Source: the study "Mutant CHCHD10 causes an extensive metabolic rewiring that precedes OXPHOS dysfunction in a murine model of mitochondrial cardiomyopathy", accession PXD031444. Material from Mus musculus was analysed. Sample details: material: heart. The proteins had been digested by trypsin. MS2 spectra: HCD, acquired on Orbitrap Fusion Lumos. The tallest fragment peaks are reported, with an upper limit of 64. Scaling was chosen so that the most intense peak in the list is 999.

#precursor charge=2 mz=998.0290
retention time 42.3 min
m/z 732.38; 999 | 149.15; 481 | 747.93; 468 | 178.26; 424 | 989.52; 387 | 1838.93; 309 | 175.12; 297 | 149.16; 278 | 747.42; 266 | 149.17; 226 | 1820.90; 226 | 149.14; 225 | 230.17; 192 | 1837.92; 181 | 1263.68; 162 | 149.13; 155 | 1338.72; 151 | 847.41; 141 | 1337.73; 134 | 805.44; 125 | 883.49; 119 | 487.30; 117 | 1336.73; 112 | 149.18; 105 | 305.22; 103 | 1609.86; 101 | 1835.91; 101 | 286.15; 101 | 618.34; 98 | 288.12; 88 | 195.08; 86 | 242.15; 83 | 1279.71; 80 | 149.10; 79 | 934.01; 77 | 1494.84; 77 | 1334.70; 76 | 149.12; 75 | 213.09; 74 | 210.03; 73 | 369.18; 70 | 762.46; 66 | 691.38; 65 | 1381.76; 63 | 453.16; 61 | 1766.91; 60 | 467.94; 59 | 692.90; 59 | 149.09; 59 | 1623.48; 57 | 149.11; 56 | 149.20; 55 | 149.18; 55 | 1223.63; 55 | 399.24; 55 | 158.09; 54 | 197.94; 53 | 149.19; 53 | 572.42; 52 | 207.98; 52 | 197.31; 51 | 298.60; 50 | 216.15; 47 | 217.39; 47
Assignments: 175.12 -> y1 +R, 487.30 -> y4 +ALQ, 618.34 -> y5 +M, 732.38 -> y6 +N, 847.41 -> y7 +D, 1279.71 -> y8 +K[TMTpro], 747.42 -> y10^2 +LT, 288.12 -> b3 +ETG, 1263.68 -> b9, 158.09 -> y1-17, 286.15 -> y2-17, 399.24 -> y3-17, 213.09 -> b2-18, 369.18 -> b4-18, 989.52 -> parent-17^2, 762.46 -> internal DLTK[TMTpro], 305.22 -> whole tag, 747.93 -> y10^2+i
Top candidate: ETGVDLTK[TMTpro]DNMALQR
How sure: 99%
Modified residues: a TMTpro tag on K8; Chemical formula: C77[13C]7H144N22[15N]2O29S; Monoisotopic mass: 1994.0427 Da; Error: +0.4 ppm; From protein: Stress-70 protein, mitochondrial (Hspa9, P38647); Location: 293-307; Organism: Mus musculus; Neutral mass: 1994.043 Da; Residues whose order the peaks leave open: E1-G3, V4-D5, L6-T7, A12-Q14